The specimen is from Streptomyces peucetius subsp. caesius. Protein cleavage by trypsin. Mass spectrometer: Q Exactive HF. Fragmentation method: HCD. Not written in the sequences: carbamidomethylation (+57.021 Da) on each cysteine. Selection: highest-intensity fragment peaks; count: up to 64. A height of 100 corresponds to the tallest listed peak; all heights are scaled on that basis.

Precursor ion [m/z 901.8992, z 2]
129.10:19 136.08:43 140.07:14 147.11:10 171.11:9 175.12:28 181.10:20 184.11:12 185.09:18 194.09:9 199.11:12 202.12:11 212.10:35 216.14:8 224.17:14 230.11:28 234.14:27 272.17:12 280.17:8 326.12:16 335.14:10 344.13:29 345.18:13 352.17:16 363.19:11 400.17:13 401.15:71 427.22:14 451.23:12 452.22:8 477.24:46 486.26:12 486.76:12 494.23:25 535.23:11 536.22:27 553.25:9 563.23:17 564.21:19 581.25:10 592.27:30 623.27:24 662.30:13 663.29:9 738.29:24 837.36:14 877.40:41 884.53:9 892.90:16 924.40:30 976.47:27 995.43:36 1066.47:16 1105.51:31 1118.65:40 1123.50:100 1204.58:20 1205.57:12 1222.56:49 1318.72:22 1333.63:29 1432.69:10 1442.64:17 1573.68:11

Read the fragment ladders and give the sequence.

The uncharged mass of the precursor at m/z 901.8992 (2+) is 1801.784 Da.

The y ions, taken from the C-terminus, build up from water plus a proton (19.018):
y1 147.11: +128.09 = K
y2 234.14: +87.03 = S
y3 363.19: +129.05 = E
y4 494.23: +131.04 = M
y5 623.27: +129.04 = E
y6 738.29: +115.02 = D
y7 837.36: +99.07 = V
y8 924.40: +87.04 = S
y9 995.43: +71.03 = A
y10 1066.47: +71.04 = A
y11 1123.50: +57.03 = G
y12 1222.56: +99.06 = V
y14 1442.64: +220.08 = possibly G + Y
y15 1573.68: +131.04 = M
From the final y ion to the full peptide (MH+): 229.11 = possibly Q + T

With a proton (1.007) as the starting point, the b ladder from the N-terminus reads:
b2 230.11: +229.10 = possibly Q + T
b(n) 581.25: +351.14 = a stretch that the mass alone does not identify

From these steps alone: [gap 229.10]M[gap 220.08]VGAASVDEMESK.

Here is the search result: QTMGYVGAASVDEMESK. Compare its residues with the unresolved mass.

229.10 Da is QT, whose residues add up to 229.106.
220.08 Da is GY, whose residues add up to 220.085.
Calculated mass 1801.786 Da; observed 1801.784 Da.

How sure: 0.99
Peaks accounted for:
147.11	y1+
234.14	y2+
363.19	y3+
494.23	y4+
623.27	y5+
738.29	y6+
837.36	y7+
924.40	y8+
995.43	y9+
1066.47	y10+
1123.50	y11+
1222.56	y12+
1442.64	y14+
1573.68	y15+
230.11	b2+
581.25	b5+
129.10	y1-H2O+
216.14	y2-H2O+
345.18	y3-H2O+
553.25	y11-H2O++
212.10	b2-H2O+
344.13	b3-NH3+
400.17	b4-H2O+
401.15	b4-NH3+
563.23	b5-H2O+
564.21	b5-NH3+
662.30	b6-H2O+
202.12	a2+
892.90	parent-H2O++
136.08	Y immonium